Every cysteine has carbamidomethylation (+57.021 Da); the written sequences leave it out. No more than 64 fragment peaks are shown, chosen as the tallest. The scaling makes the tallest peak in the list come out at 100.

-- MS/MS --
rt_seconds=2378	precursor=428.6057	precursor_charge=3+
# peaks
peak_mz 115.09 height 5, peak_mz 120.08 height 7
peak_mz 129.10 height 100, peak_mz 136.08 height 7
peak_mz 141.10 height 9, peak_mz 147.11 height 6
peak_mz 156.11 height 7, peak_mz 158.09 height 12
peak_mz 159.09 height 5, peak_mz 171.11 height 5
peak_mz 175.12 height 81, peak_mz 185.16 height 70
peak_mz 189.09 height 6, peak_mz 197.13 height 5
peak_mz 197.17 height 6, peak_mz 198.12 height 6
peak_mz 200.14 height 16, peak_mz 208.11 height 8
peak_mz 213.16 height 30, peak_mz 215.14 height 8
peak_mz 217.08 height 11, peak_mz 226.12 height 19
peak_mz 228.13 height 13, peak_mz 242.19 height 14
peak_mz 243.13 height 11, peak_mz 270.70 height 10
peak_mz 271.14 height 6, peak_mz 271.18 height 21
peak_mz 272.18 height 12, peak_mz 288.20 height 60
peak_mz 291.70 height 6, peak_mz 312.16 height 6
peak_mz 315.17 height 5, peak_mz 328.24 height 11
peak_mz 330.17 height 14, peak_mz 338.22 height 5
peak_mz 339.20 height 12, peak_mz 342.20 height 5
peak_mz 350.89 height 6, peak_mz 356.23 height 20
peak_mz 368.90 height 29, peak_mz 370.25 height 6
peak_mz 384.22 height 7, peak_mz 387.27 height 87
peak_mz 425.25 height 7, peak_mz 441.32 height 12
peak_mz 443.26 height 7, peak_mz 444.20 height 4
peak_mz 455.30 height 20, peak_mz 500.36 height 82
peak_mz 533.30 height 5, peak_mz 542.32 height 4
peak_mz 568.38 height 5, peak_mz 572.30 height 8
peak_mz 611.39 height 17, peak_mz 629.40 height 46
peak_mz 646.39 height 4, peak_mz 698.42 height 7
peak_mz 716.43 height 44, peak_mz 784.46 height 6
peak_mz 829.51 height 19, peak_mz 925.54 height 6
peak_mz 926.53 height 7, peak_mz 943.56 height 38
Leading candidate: VLKNISELVIR (0.99)
Molecular formula: C58H106N16O16 | Mass error: -1.6 ppm | Backbone bonds with an ion: 9 of 10 | Measured neutral mass: 1282.795 Da | Order taken from the database: V1-L2
Interpreted peaks: y(1)-NH3 at 158.09, y(1) at 175.12, a(2) at 185.16, int(SE-CO) at 189.09, int(NI-CO) at 200.14, b(2) at 213.16, int(EL-CO) at 215.14, int(SE) at 217.08, int(NI) at 228.13, int(LK) at 242.19, int(EL) at 243.13, y(2)-NH3 at 271.18, y(2) at 288.20, int(ISE-H2O) at 312.16, int(NIS) at 315.17, int(ISE) at 330.17, int(ELV) at 342.20, int(LKN) at 356.23, y(3)-NH3 at 370.25, y(3) at 387.27, int(KNIS) at 443.26, b(4) at 455.30, y(4) at 500.36, b(5) at 568.38, y(5)-H2O at 611.39, y(5) at 629.40, y(6)-H2O at 698.42, y(6) at 716.43, b(7) at 784.46, y(7) at 829.51, y(8)-H2O at 925.54, y(8)-NH3 at 926.53, y(8) at 943.56

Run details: Sample details: run type: standard. The method of fragmentation was HCD. Source: synthetic peptides.